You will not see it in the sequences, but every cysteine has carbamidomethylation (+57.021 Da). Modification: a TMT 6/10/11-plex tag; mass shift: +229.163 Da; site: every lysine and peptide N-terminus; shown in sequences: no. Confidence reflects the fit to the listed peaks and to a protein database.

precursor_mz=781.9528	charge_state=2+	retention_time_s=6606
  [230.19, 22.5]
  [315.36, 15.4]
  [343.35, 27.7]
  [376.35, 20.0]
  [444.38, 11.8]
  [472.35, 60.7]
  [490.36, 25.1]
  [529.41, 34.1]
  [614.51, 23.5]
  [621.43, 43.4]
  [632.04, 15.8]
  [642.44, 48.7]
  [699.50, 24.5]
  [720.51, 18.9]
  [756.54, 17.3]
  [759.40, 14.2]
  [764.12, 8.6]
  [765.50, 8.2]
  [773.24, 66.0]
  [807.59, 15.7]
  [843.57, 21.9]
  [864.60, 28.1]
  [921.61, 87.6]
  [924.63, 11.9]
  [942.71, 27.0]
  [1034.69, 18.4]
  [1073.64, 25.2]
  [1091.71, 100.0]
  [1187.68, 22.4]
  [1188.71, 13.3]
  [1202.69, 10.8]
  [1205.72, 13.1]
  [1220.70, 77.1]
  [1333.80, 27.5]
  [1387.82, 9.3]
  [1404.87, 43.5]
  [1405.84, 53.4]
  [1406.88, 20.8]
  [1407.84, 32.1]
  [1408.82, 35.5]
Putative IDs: {"IEGLGGSVMNK": "99%"}
Modifications: only the fixed ones
Error: +0.4 ppm
Explained intensity: 75%
Bond coverage: 10 of 10
Protein match: Protein phosphatase 1D (PPM1D, O15297)
Position in protein: 228-238
Taxon: Homo sapiens
Explained peaks:
315.36	a1
343.35	b1
376.35	y1
444.38	a2
472.35	b2
490.36	y2
529.41	b3
614.51	a4
621.43	y3
642.44	b4
699.50	b5
720.51	y4
756.54	b6
773.24	p-H2O++
807.59	y5
843.57	b7
864.60	y6
921.61	y7
924.63	b8-H2O
942.71	b8
1034.69	y8
1073.64	b9
1091.71	y9
1187.68	b10
1188.71	b10 isotope
1202.69	y10-H2O
1220.70	y10

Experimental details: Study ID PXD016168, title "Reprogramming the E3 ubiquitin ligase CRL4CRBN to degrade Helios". Taxon: Homo sapiens. Sample details: run type: fraction series; strain: Jurkat; material: cells; health: T-cell acute lymphoblastic leukemia cell line; time: 4 hours; tmt channels: vehicle (DMSO) x3, ALV1 1 µM, ALV2 1 µM; fraction: 14. Peptides were produced with trypsin as the protease. Acquired on Orbitrap Fusion Lumos with CID. MS2 resolution: low (0.5 m/z tolerance).